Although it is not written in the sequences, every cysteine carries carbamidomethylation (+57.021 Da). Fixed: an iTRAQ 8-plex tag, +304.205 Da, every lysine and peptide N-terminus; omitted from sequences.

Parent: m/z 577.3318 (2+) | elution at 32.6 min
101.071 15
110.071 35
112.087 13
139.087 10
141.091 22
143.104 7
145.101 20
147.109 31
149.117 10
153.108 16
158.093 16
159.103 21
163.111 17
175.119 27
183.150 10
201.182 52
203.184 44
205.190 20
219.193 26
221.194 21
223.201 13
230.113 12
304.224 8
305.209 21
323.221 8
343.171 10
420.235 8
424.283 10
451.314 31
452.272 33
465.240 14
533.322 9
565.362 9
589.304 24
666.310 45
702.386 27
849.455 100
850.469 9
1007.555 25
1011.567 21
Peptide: FLTQQGR
P(correct): 0.90
PTMs: only the fixed ones
Precursor mass error: -5.9 ppm
Cleavages seen: 3 of 6
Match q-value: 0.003
From protein: p97Bcnt protein (p97bcnt, B6F238)
Taxon: Capra hircus
Fragment assignments:
101.071 15 imm Q
110.071 35 none
112.087 13 imm R-NH3
139.087 10 none
141.091 22 none
143.104 7 none
145.101 20 none
147.109 31 none
149.117 10 none
153.108 16 none
158.093 16 y1-NH3
159.103 21 none
163.111 17 none
175.119 27 y1
183.150 10 none
201.182 52 none
203.184 44 none
205.190 20 none
219.193 26 none
221.194 21 none
223.201 13 none
230.113 12 none
304.224 8 none
305.209 21 whole tag
323.221 8 none
343.171 10 y3-NH3
420.235 8 none
424.283 10 a1
451.314 31 none
452.272 33 b1
465.240 14 none
533.322 9 none
565.362 9 b2
589.304 24 y5
666.310 45 none
702.386 27 y6
849.455 100 none
850.469 9 none
1007.555 25 none
1011.567 21 none

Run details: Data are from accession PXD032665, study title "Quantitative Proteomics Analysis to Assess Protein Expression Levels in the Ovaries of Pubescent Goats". Species: Capra hircus. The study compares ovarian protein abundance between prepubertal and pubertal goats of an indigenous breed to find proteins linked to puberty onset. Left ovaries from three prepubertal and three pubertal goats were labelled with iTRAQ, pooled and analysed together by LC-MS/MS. Recorded for this sample: strain: Anhui white goat; material: ovary; itraq mix: prepubertal and pubertal ovaries. Proteolysis: trypsin. The spectra were recorded on Q Exactive HF.